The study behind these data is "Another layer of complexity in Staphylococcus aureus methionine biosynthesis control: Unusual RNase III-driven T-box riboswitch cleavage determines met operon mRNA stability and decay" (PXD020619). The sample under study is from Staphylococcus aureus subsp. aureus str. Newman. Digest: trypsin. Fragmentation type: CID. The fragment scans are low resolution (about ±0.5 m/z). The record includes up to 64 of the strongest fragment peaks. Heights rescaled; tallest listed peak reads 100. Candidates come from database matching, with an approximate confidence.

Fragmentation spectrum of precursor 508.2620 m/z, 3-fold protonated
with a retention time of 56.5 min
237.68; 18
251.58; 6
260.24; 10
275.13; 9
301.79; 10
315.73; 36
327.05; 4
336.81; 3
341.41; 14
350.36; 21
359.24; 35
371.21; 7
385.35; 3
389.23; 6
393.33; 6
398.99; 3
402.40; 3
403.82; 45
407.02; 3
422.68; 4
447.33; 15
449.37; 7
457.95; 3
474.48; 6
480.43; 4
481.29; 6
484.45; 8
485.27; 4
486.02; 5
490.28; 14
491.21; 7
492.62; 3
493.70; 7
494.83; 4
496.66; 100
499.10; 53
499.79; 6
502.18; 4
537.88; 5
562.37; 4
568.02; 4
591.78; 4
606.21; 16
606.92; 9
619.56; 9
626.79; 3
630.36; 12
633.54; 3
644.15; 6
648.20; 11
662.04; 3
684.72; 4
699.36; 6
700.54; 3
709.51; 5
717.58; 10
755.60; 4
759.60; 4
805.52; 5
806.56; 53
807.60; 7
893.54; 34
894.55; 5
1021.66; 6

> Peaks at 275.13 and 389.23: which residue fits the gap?
Between the peaks lies a gap of 114.10, matching asparagine (N), for which the residue mass is 114.04.

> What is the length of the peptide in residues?
Residues: 12.

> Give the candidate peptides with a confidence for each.
1. HHNIQSPFLYMK(+8.01) - secure

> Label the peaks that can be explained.
806.56  y6
403.82  y6²⁺
315.73  b5²⁺
359.24  b6²⁺ or b9³⁺
893.54  y7
350.36  b6-H2O²⁺
447.33  y7²⁺
630.36  b5
717.58  b6
275.13  b2
619.56  b10²⁺
484.45  b4-H2O
371.21  b3-H2O
807.60  y6 M+1
449.37  y3
481.29  b8²⁺
1021.66  y8
389.23  b3
537.88  b9²⁺
894.55  y7 M+1
709.51  y5
562.37  y4
568.02  y9²⁺

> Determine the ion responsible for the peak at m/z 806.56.
The ion observed at m/z 806.56 is y6. It represents the last 6 residues (PFLYMK), charge 1+.

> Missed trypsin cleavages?
The peptide contains none.